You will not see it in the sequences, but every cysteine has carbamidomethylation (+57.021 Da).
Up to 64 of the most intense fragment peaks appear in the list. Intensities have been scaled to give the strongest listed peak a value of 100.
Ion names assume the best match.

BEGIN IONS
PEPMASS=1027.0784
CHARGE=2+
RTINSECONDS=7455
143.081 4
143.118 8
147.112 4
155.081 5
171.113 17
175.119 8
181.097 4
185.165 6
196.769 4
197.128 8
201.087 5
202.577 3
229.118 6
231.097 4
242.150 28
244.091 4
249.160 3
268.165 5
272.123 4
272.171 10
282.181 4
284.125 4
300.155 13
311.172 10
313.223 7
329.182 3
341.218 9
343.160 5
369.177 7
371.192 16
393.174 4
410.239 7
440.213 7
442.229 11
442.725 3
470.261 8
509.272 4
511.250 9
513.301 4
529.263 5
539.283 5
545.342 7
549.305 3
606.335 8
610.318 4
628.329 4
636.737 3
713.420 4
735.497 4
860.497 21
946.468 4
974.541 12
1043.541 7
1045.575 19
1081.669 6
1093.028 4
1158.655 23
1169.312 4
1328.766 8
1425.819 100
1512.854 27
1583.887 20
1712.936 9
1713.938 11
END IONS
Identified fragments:
- 175.12: y1
- 545.34: y5
- 860.50: y8
- 974.54: y9
- 1045.58: y10
- 1158.66: y11
- 1328.77: y13
- 1425.82: y14
- 713.42: y14^2
- 1512.85: y15
- 1583.89: y16
- 1712.94: y17
- 171.11: b2
- 242.15: b3
- 341.22: b4
- 470.26: b5
- 628.33: b7
- 610.32: b7-18
- 143.12: a2
- 313.22: a4
- 143.08: internal AA
- 155.08: internal PG
- 201.09: internal EA
- 229.12: internal VE
- 268.17: internal PGI
- 300.16: internal AVE
- 371.19: internal AAVE
- 1713.94: y17 M+1
Shortlist:
  VAAVEASPGIIANPFATGIVR	high, 99%
Modified residues: none
Mass error: +2.7 ppm
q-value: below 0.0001
Order taken from the database: V1-A2, G9-I10, P14-A16, T17-V20

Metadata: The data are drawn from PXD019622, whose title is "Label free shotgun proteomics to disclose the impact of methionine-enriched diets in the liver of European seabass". Sample organism: Dicentrarchus labrax. Conditions of this sample: material: liver; time: 85 days of feeding. The digestion used trypsin. Acquired on Q Exactive.